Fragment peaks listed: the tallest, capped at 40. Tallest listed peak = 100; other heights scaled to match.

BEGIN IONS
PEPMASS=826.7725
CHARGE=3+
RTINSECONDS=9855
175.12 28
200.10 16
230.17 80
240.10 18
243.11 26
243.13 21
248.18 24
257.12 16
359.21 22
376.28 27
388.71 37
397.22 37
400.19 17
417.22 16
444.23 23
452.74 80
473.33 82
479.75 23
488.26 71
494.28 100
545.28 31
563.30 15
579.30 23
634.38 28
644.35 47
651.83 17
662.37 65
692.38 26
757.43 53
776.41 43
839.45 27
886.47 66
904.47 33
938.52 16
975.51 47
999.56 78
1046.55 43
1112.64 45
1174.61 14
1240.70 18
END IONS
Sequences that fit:
1) (tmt)-YM(ox)SVNQAAQQLLEIVQNQR: very high
Modifications: a TMT 6/10/11-plex tag on the N-terminus and oxidation on M2 | Theoretical neutral mass: 2477.2899 Da | Explained intensity: 49% | Bonds covered: 9 of 18 | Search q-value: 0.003 | Organism: Homo sapiens | Observed mass: 2477.296 Da | Order not fixed by the main ion series: Y1-Q9, N17-Q18
Ion assignments: 230.17 = whole tag, 999.56 = y8, 886.47 = y7, 662.37 = b4-CH4SO, 757.43 = y6, 975.51 = b7-CH4SO, 644.35 = y5, 1112.64 = y9, 1046.55 = b8-CH4SO, 776.41 = b5-CH4SO, 904.47 = b6-CH4SO, 545.28 = y4, 175.12 = y1, 1240.70 = y10, 400.19 = y3-NH3, 417.22 = y3, 563.30 = b3-CH4SO, 1174.61 = b9-CH4SO

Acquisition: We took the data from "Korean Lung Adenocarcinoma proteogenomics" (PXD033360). The sample under study is from Homo sapiens. Experimental condition: material: lung tissue; clinical group: never-smoker lung adenocarcinoma without EGFR or ALK alteration; extract: tryptic peptides, high-pH reversed-phase fraction, global proteome; fraction: 17. Enzyme used for proteolysis: trypsin. Which instrument and fragmentation? Q Exactive and HCD.